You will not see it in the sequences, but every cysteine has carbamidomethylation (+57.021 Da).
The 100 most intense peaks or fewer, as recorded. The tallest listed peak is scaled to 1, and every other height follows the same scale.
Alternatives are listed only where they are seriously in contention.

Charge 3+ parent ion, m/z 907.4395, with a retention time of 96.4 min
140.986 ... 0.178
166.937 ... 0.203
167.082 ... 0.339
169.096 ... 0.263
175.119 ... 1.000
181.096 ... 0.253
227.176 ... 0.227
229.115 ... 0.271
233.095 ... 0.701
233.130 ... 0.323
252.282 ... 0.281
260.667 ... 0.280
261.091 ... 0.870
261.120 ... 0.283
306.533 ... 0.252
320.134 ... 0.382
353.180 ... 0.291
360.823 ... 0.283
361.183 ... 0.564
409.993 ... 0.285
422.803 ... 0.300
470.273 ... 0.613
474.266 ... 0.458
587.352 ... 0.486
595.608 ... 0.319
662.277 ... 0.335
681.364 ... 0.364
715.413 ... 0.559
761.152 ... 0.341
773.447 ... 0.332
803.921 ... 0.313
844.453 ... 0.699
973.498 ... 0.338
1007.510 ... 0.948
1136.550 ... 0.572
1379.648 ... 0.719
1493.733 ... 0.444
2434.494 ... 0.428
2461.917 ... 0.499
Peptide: EMVSDPTVQQLLDQEYEQLLADR, probable
Modifications: none; Monoisotopic mass: 2719.3011 Da; Explained intensity: 49%; Bond coverage: 10 of 22; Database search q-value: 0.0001; From protein: DNA-directed RNA polymerase subunit (MMYC01_204131, A0A175WB40)
Identified fragments:
175.119 y1
361.183 y3
181.096 y3++
474.266 y4
587.352 y5
715.413 y6
844.453 y7
1007.510 y8
1136.550 y9
1379.648 y11
261.091 b2
233.095 a2
227.176 int LL

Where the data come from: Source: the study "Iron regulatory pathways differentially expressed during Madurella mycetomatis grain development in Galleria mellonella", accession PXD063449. In terms of species, the sample is from Madurella mycetomatis. Recorded for this sample: strain: MM55; material: mycelia; treatment: iron limitation; time: 7 days; medium: iron-deplete yeast nitrogen base with glucose and glutamine, pH 6.5; extract: SDS lysate, FASP tryptic digest. Protease used: trypsin. Fragmentation: HCD; instrument: Q Exactive.